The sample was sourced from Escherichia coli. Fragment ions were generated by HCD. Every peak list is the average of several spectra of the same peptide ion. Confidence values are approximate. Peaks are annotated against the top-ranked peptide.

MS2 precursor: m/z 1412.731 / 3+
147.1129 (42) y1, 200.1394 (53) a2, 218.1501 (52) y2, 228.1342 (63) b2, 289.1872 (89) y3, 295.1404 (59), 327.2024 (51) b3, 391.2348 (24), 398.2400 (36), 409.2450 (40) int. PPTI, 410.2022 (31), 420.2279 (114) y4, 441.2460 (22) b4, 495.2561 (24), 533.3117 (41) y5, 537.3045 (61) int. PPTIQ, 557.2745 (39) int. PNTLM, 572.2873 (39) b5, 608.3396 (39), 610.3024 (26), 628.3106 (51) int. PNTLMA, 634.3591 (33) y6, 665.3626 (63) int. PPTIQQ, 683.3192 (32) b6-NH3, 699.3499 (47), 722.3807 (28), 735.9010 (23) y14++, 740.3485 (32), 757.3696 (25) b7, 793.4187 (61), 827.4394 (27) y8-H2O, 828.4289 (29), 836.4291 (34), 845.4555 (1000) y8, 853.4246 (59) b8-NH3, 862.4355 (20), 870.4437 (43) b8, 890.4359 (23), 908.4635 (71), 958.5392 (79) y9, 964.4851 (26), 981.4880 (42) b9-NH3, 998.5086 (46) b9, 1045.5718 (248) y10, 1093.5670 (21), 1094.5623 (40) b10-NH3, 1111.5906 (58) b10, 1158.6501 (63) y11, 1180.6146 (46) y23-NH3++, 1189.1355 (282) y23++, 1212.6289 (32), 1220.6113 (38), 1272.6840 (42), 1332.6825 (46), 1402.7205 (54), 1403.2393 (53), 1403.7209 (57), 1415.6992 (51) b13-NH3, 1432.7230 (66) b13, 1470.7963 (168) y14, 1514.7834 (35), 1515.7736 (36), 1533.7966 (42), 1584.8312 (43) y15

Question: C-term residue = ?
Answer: K = lysine.

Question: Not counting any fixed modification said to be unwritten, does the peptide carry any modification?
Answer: Nope.

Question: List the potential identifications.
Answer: NLVNMQGLQLTGYPATGTPPTIQQGANPTNISIPNTLMAAK
Certainty: near certain